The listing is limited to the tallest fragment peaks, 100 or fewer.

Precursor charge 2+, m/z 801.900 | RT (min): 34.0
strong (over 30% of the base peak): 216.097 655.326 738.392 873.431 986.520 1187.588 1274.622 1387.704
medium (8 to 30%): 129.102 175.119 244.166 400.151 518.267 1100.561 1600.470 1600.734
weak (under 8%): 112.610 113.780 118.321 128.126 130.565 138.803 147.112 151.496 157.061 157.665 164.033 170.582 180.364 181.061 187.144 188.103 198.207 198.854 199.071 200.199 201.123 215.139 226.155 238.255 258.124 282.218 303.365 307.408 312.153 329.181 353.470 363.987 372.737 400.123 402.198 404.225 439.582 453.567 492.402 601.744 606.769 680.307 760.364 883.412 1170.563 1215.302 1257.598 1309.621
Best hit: SQLSSNLAFHNTQR
Confidence: 0.99
Other possibilities: none close
Modified residues: none | Elemental formula: C67H107N23O23 | Cleavages seen: 10 of 13 | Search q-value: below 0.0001 | Precursor neutral mass: 1601.785 Da | Residues the ladder does not order: S1-Q2, A8-F9, T12-Q13
Fragment annotation:
ion	m/z
y1	175.119
a2	188.103
b2-NH3	199.071
internal-LS	201.123
b2	216.097
b3-NH3	312.153
b3	329.181
internal-LSSN	402.198
y3	404.225
y4	518.267
y5	655.326
y7	873.431
y8	986.520
y9	1100.561
y10-NH3	1170.563
y10	1187.588
y11-NH3	1257.598
y11	1274.622
y12	1387.704

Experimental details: Organism(s): Schistosoma mansoni. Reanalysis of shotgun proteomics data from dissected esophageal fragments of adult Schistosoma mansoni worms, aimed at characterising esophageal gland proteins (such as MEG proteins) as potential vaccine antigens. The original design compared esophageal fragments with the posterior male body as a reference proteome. Sample conditions: material: esophageal fragment of adult worm; time: adult, 45 days after mouse infection. Proteins were cut into peptides with trypsin. Spectrometer: Q Exactive HF.